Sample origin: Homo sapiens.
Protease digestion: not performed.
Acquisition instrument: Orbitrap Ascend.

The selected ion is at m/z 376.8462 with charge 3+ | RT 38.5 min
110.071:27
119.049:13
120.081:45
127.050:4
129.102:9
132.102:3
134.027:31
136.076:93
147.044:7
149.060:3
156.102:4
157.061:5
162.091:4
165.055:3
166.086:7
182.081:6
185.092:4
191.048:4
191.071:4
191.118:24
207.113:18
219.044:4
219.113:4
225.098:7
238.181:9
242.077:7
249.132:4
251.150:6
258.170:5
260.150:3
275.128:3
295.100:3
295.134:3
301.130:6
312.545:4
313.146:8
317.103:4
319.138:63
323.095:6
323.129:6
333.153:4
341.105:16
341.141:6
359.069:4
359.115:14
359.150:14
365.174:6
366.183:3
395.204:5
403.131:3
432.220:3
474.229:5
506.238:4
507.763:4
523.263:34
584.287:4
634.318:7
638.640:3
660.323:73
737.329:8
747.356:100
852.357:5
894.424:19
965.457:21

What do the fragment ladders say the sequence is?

Precursor: m/z 376.8462; charge: 3+; neutral mass: 1127.517 Da.

Starting from water plus a proton (19.018), the y series reads from the C-terminus:
y1 182.081: +163.063 = Y
y3 395.204: +213.123 = a gap consistent with G + R, or N + V
y4 523.263: +128.059 = Q
y5 660.323: +137.060 = H
y6 747.356: +87.033 = S
y7 894.424: +147.068 = F
y8 965.457: +71.033 = A
Whole peptide (MH+) minus the last y ion: 163.07 = Y

Result: YAFSHQ<gap 213.123>Y, incomplete where a mass is shown.

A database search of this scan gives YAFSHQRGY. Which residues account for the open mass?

RG weighs 213.123, for the gap of 213.123.
The whole peptide comes to 1127.515 Da, against 1127.517 measured.

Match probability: 99%
Peaks accounted for:
747.356 y6+
136.076 Y immonium
660.323 y5+
120.081 F immonium
523.263 y4+
110.071 H immonium
191.118 internal-AF-CO
965.457 y8+
894.424 y7+
207.113 a2+
359.150 b6-NH3++
225.098 internal-SH
365.174 y6-H2O++
182.081 y1+
474.229 b8++
395.204 y3+
219.113 internal-AF
506.238 y4-NH3+